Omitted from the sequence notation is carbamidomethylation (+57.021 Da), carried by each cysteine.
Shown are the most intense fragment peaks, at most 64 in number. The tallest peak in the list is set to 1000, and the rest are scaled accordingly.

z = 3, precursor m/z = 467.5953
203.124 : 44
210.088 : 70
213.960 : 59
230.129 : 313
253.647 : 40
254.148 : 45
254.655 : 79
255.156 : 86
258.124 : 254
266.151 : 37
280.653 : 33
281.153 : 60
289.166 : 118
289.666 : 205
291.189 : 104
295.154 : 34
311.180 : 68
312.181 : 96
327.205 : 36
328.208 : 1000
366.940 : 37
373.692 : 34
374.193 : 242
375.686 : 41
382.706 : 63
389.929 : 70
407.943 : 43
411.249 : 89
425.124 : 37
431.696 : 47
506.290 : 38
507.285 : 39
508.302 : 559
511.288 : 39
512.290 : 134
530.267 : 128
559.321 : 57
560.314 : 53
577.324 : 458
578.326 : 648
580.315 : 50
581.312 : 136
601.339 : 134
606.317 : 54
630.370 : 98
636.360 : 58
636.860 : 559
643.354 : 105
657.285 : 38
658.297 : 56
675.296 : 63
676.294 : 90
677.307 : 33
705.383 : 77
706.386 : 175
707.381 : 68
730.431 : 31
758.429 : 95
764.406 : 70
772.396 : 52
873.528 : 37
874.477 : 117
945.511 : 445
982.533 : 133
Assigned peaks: y2 +FR(+6) = 328.208 | y4 +SD = 530.267 | y5 +L = 643.354 | y6 +E = 772.396 | y8 +PL = 982.533 | y10++ +GR(+6) = 601.339 | y11++ +A = 636.860 | b8 = 758.429 | y2-NH3 = 311.180 | a8 = 730.431 | AGR(+6) internal = 291.189
Hits:
  GAAGR(+6)PLELSDFR(+6)	very strong
Mods: a heavy SILAC label on R5 and a heavy SILAC label on R13 | Calculated mass: 1399.7611 Da | Precursor error: +2.1 ppm | Explained intensity: 29% | Cleavages seen: 7 of 12 | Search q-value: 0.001 | Protein's organism: Homo sapiens | Measured neutral mass: 1399.764 Da | Order taken from the database: G1-A2, G4-R5, P6-L7, S10-D11, F12-R13

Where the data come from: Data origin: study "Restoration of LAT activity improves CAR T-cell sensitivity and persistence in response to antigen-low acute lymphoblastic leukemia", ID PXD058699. The biological material was derived from Homo sapiens. Conditions of this sample: strain: Jurkat (CD22BBz CAR clone) co-incubated with NALM6; material: cells; time: 15 min co-incubation; extract: phosphopeptides (TiO2 and Fe-NTA enrichment); fraction: high pH fraction 11. The digesting enzyme was trypsin. The peptide ions were fragmented by HCD; the mass spectrometer was Q Exactive HF-X.